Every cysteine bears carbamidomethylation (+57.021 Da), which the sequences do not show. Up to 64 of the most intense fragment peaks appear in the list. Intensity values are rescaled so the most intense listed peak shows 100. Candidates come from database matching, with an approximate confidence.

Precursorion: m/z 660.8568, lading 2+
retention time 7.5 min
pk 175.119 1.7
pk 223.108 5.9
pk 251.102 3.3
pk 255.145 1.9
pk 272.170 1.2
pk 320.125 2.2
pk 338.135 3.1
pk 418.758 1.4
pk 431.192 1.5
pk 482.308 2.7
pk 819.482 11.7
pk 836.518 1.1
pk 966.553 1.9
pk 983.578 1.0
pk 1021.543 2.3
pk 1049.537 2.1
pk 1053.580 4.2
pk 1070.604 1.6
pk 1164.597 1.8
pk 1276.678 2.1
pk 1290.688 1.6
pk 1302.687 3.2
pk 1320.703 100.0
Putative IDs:
#1 SYSFPTRPIPR	confident, 99%
Modified residues: none
Molecular formula: C61H93N17O16
Monoisotopic mass: 1319.6986 Da
Intensity explained: 93%
Bond coverage: 6 of 10
Neutral mass: 1319.699 Da
Peaks accounted for: 1320.703 = parent, 819.482 = y7-NH3, 223.108 = a2, 1053.580 = y9-NH3, 251.102 = b2, 338.135 = b3, 482.308 = y4, 1021.543 = a9, 320.125 = b3-H2O, 1049.537 = b9, 966.553 = y8-NH3, 255.145 = y2-NH3, 175.119 = y1, 1070.604 = y9, 418.758 = y7^2+, 272.170 = y2, 983.578 = y8

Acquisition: Sample conditions: material: cells. Digest: trypsin. Acquired on Orbitrap Fusion Lumos.